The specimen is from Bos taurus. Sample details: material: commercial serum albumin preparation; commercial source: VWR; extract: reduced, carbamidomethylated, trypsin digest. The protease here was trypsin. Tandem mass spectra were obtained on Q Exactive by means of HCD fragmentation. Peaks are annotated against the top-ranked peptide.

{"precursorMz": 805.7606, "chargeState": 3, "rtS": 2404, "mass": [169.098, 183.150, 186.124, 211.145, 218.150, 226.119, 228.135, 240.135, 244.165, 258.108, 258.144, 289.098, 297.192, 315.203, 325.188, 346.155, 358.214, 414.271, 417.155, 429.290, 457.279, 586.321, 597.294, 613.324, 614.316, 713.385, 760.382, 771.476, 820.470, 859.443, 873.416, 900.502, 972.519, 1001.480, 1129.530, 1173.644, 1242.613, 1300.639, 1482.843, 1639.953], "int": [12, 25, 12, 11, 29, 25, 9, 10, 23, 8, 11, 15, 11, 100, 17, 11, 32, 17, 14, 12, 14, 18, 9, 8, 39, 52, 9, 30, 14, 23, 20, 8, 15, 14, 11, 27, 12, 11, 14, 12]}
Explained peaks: 315.203 (y3) | 713.385 (b6) | 614.316 (b5) | 358.214 (int. PIF) | 771.476 (y7) | 218.150 (y2) | 1173.644 (y11) | 183.150 (int. PI-CO) | 873.416 (b7) | 586.321 (a5) | 414.271 (y4) | 289.098 (int. C(cam)Q) | 1001.480 (b8) | 417.155 (int. C(cam)QQ) | 457.279 (int. PIFV) | 186.124 (int. GK) | 169.098 (int. PA) | 1242.613 (b10) | 211.145 (int. PI) | 1129.530 (b9) | 258.144 (b2) | 346.155 (int. C(cam)GK) | 297.192 (y3-H2O) | 240.135 (b2-H2O) | 597.294 (b5-NH3) | 228.135 (int. QV) | 258.108 (int. EQ)
First choice: KEEQVVC(cam)QQLGC(cam)GKPIFVPAK [99%]
PTMs: carbamidomethylation on C7 and carbamidomethylation on C12
Monoisotopic mass: 2414.2450 Da
Precursor error: +6.2 ppm
Intensity explained: 75%
Source protein: CD5 molecule like (CD5L, A6QNW7)
Position in protein: 375-395
Taxon: Bos taurus